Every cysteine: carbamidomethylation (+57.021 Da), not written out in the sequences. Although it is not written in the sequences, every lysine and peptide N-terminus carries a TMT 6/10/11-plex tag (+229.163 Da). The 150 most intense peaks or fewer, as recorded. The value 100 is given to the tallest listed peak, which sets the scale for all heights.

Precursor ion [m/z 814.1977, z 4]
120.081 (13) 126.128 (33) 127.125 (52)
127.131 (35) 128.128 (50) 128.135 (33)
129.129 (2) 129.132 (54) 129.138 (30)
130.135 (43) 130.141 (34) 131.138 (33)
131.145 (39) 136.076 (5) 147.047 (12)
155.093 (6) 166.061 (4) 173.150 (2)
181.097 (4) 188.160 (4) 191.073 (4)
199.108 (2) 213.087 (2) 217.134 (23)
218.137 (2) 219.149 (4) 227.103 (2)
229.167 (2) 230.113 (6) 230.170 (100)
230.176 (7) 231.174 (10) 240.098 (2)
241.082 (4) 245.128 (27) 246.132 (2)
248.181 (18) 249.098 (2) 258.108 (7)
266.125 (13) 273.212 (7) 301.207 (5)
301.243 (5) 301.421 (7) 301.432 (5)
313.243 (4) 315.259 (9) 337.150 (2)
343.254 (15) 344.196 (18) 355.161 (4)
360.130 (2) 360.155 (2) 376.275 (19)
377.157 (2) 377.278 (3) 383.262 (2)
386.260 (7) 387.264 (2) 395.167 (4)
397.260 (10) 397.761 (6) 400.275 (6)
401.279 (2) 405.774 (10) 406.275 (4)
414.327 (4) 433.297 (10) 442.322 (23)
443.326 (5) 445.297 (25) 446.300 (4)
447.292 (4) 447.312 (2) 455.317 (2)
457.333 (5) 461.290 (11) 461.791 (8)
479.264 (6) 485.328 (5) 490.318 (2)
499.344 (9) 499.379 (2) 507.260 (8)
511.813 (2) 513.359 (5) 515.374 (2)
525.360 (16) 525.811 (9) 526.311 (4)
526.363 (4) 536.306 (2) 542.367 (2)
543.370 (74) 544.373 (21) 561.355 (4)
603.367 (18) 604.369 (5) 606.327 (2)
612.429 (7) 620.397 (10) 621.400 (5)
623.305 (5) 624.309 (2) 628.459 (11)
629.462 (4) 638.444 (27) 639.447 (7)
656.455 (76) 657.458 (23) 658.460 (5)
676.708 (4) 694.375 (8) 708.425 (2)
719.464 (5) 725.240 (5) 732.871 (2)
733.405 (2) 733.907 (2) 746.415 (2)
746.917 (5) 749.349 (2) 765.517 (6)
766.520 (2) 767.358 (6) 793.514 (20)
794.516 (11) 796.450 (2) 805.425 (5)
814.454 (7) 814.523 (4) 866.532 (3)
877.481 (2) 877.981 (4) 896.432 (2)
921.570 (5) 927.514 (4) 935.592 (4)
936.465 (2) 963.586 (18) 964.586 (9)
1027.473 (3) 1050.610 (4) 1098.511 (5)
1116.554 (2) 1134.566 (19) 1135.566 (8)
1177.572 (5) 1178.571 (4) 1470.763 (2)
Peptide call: IVTIHQEPFVYVKPTM(+15.99)SDGTCK
Probability correct: 90%
Calculated monoisotopic mass: 3252.7495 Da; Precursor mass error: +3.7 ppm; Cleavages seen: 11 of 21; Protein's organism: Mus musculus; Neutral mass: 3252.762 Da
Labelled peaks: 376.28 y(1), 536.31 y(2), 694.38 y(4), 896.43 y(6), 343.25 b(1), 442.32 b(2), 543.37 b(3), 656.46 b(4), 793.51 b(5), 397.26 b(5)^2, 921.57 b(6), 461.29 b(6)^2, 1050.61 b(7), 525.81 b(7)^2, 1177.57 y(9)-CH4SO, 525.36 b(3)-H2O, 638.44 b(4)-H2O, 315.26 a(1), 414.33 a(2), 515.37 a(3), 628.46 a(4), 765.52 a(5), 337.15 int QEP-H2O, 344.20 int PFV, 355.16 int QEP, 377.16 int HQE-H2O, 395.17 int HQE, 507.26 int PFVY, 606.33 int PFVYV, 620.40 int YVK, 719.46 int VYVK, 963.59 int PFVYVK, 120.08 immonium F, 136.08 immonium Y, 230.17 whole tag, 126.13 reporter ion, 127.13 reporter ion, 127.13 reporter ion, 128.13 reporter ion, 128.14 reporter ion, 129.13 reporter ion, 129.13 reporter ion, 129.14 reporter ion, 130.14 reporter ion, 130.14 reporter ion, 131.14 reporter ion, 131.15 reporter ion, 231.17 whole tag 13C, 377.28 y(1) 13C, 397.76 b(5)^2 13C, 443.33 b(2) 13C, 461.79 b(6)^2 13C, 526.31 b(7)^2 13C, 526.36 b(3)-H2O 13C, 544.37 b(3) 13C, 621.40 int YVK 13C, 629.46 a(4) 13C, 639.45 b(4)-H2O 13C, 657.46 b(4) 13C, 658.46 b(4) 13C2, 766.52 a(5) 13C, 794.52 b(5) 13C, 964.59 int PFVYVK 13C, 1178.57 y(9)-CH4SO 13C

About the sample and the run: This sample is of Mus musculus origin. Sample details: run type: fraction series; material: hippocampus; time: 12 months of age; extract: RIPA-insoluble fraction (8 M urea, 2% SDS); tmt mix: wild type and N40K transgenic; fraction: 28. Cleavage enzyme: trypsin. MS2 spectra: HCD, acquired on Q Exactive HF.